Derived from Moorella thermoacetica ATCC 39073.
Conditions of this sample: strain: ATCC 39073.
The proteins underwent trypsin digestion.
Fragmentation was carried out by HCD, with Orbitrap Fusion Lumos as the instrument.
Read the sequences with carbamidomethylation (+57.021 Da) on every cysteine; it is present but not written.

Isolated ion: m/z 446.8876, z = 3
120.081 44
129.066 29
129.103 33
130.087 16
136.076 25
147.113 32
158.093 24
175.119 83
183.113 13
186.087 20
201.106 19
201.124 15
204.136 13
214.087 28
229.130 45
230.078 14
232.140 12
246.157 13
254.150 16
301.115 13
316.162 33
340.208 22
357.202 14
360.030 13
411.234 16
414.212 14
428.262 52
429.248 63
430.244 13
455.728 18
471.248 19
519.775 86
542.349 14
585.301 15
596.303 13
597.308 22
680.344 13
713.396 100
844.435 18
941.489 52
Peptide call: AGGDPPMPERPSK
How sure: firm
Mods: none
Formula: C56H91N17O19S
Calculated mass: 1337.6398 Da
Mass error: +0.9 ppm
Bond coverage: 7 of 12
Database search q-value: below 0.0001
Organism: Moorella thermoacetica
Neutral mass: 1337.641 Da
Order not fixed by the main ion series: A1-G2, P8-S12
Peak annotations: 147.113 [y1], 713.396 [y6], 357.202 [y6^2+], 844.435 [y7], 941.489 [y8], 471.248 [y8^2+], 519.775 [y9^2+], 129.066 [b2], 186.087 [b3], 301.115 [b4], 129.103 [y1-18], 130.087 [y1-17], 414.212 [y7-17^2+], 158.093 [a3], 230.078 [int. GGD]